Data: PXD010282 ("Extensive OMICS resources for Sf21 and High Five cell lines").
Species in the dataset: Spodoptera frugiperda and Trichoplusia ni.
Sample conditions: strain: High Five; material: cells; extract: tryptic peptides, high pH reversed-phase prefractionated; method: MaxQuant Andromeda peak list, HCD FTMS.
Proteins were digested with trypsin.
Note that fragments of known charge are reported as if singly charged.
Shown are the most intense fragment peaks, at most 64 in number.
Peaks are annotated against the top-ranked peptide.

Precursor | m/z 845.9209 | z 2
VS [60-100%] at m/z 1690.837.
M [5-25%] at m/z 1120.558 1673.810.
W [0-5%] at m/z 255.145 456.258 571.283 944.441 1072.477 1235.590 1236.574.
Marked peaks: y10 (1120.56) | y11 (1235.59) | b4 (456.26) | b5 (571.28) | b9 (944.44) | b10 (1072.48) | y2-NH3 (255.15) | parent (1690.84)
Plausible peptides:
#1 RIADDC(cam)GGVQISFPR - probable
Mods: carbamidomethylation on C6
Precursor mass error: +0.9 ppm
Explained intensity: 88%
Precursor neutral mass: 1689.827 Da